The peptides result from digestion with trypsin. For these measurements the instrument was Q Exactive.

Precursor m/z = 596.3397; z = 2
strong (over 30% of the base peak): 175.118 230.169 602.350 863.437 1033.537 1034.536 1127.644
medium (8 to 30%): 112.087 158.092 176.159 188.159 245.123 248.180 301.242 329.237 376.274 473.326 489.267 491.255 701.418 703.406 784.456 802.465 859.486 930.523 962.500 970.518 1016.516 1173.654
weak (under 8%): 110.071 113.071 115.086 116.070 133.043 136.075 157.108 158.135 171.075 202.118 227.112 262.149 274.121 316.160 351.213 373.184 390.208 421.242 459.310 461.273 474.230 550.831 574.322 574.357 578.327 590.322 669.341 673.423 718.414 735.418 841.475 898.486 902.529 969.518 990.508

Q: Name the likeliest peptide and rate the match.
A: (tmt)-VC(cam)LVTGASR
Certainty: 99%

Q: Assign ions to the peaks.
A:
y1+ +R: 175.118
y2+ +S: 262.149
y4+ +GA: 390.208
y5+ +T: 491.255
y6+ +V: 590.322
y7+ +L: 703.406
y8+ +C(cam): 863.437
b1+ +(tmt)-V: 329.237
b2+ +C(cam): 489.267
b3+ +L: 602.350
b4+ +V: 701.418
b5+ +T: 802.465
b6+ +G: 859.486
b7+ +A: 930.523
y1-H2O+: 157.108
y1-NH3+: 158.092
y2-NH3+: 245.123
y3-NH3+: 316.160
y4-NH3+: 373.184
y5-NH3+: 474.230
b5-H2O+: 784.456
b6-H2O+: 841.475
a1+: 301.242
a2+: 461.273
a3+: 574.357
a4+: 673.423
a7+: 902.529
internal C(cam)L: 274.121
imm(R-NH3): 112.087
imm(C(cam)): 133.043
intact tag: 230.169

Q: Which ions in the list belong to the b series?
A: b1, b2, b3, b4, b5, b6 and b7.

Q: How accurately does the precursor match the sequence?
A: The m/z should be 596.3395 in theory, so the error is +0.3 ppm.